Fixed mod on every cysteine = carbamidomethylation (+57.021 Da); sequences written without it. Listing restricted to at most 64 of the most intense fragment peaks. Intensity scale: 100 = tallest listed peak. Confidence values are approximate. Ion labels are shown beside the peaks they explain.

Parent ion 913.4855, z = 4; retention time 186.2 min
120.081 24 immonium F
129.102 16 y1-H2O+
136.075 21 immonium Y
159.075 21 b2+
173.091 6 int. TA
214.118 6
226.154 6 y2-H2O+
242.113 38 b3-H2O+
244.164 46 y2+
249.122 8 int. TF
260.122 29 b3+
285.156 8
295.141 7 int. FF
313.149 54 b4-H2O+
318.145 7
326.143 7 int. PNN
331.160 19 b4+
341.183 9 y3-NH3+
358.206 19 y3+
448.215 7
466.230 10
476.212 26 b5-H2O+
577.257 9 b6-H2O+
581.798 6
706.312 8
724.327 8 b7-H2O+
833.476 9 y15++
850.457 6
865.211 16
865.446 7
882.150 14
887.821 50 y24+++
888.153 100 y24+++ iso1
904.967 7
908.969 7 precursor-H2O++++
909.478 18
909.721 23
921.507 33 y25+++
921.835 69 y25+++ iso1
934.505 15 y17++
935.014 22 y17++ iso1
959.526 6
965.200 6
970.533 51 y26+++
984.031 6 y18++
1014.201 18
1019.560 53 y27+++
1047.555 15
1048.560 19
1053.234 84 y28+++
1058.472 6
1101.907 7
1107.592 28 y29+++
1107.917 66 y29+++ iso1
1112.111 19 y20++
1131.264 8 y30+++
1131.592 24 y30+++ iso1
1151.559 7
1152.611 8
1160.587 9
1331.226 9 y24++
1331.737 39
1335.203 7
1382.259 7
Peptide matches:
* TGTAYTFFTPNNIKQVSDLISVLREANQAINPK: 90%
Mods: none | Theoretical neutral mass: 3649.9104 Da | Precursor mass error: +0.7 ppm | Share of listed intensity explained: 78% | Backbone bonds with an ion: 14 of 32 | Stretches of unproven order: T1-G2, P10-I13, K14-Q15, S17-D18, L19-I30, P32-K33

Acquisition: The origin of the sample is Homo sapiens. Experimental condition: material: UPS1 protein standard spike-in; dose: 100 fmol UPS1; method: Q Exactive shotgun LC-MS/MS. The proteins underwent trypsin digestion. Fragmented using HCD.